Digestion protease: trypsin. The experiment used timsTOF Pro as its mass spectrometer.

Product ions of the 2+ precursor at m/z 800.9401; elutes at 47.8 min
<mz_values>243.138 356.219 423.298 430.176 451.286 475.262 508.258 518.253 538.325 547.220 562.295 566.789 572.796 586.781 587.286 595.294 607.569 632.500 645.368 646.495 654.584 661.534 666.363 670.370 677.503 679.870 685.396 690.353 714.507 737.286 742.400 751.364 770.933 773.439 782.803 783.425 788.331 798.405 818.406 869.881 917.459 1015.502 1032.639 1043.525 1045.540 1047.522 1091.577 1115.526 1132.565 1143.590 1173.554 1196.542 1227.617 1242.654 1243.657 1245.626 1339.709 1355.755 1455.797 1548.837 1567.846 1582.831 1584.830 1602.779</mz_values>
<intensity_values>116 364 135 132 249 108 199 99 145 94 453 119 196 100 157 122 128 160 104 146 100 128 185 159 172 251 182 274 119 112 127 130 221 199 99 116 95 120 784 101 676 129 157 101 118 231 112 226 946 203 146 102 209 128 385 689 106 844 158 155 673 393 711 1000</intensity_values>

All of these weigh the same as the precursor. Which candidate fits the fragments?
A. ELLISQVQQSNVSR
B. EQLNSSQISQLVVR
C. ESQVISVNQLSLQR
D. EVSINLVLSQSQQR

A
b and y ions that find a matching peak: 11 for A, 1 for B, 0 for C and 0 for D.

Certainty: confident
Labelled peaks: 243.14 (b2) | 356.22 (b3) | 451.29 (b4-H2O) | 475.26 (y4) | 538.33 (b5-H2O) | 562.30 (y5) | 566.79 (y10++) | 679.87 (y12++) | 690.35 (y6) | 818.41 (y7) | 1045.54 (y9) | 1115.53 (y10-NH3) | 1132.57 (y10) | 1339.71 (b12)